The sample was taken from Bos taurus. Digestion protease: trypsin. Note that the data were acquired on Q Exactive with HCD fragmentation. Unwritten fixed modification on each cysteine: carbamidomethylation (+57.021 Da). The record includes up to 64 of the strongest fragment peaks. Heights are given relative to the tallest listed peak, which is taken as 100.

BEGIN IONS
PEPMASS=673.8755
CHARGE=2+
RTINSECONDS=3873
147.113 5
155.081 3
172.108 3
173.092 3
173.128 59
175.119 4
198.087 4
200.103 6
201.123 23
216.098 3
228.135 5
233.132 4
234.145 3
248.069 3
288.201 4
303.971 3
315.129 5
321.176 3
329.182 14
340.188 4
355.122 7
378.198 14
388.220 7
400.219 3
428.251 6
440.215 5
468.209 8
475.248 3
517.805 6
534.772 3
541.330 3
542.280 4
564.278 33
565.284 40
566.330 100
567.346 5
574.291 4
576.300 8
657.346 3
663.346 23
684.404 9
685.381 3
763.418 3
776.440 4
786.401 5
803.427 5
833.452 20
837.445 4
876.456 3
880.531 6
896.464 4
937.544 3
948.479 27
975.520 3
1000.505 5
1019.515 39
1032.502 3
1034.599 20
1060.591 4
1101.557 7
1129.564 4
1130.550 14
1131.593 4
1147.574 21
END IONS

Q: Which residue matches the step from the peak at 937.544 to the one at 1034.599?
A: Spacing 97.055 -> proline (P), residue mass 97.053.

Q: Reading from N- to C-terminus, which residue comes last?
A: Arginine [R].

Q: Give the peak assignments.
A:
ion	m/z
y1 +R	175.12
y2 +I	288.20
y6	684.40
y8 +PV	880.53
y9 +G	937.54
y10 +P	1034.60
y10++	517.81
y11++ +P	566.33
b3 +GSA	216.10
b7	564.28
b8 +V	663.35
b3-H2O	198.09

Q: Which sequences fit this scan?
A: GSAPPGPVPEGLIR - confident, 99%
Likely interfering peptide: SIQADGLVWGSSK (2+), giving y1 147.11, b2 201.12, y2 234.15, y3 321.18, b3 329.18, y4 378.20, b4 400.22, y8 833.45, y9 948.48, y10 1019.52, y11 1147.57